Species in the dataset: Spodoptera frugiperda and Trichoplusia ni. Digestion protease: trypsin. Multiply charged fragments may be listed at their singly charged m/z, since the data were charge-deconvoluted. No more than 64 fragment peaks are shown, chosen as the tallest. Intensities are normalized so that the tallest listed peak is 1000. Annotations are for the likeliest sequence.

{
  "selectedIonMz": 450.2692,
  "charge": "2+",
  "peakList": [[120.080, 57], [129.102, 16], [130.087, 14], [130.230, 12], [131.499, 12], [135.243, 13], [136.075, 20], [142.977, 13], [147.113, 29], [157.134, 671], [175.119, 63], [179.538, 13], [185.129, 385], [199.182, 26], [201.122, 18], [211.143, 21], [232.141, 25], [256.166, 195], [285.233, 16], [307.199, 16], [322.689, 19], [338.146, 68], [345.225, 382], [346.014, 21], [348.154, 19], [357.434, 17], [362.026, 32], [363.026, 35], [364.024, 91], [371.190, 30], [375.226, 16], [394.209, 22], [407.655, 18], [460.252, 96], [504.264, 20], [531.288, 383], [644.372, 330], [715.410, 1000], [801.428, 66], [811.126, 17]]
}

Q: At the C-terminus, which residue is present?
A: Arginine, symbol R.

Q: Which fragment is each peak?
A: 175.119 y(1), 232.141 y(2), 345.225 y(3), 460.252 y(4), 531.288 y(5), 644.372 y(6), 322.689 y(6)^2+, 715.410 y(7), 185.129 b(2), 256.166 b(3), 157.134 a(2), 371.190 int ALAD

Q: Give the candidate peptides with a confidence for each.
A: {"AIALADIGR": 0.99}

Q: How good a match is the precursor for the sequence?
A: The calculated m/z is 450.2691, so the error is +0.3 ppm.

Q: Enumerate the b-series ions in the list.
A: b2 and b3.

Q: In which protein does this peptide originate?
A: Pentatricopeptide repeat-containing protein 2, mitochondrial-like (LOC113504744, A0A7E5WRQ0, Trichoplusia ni), residues 265 to 273.

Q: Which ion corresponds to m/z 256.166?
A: The identity of the m/z 256.166 peak is b(3): the first 3 residues (AIA), charge 1+.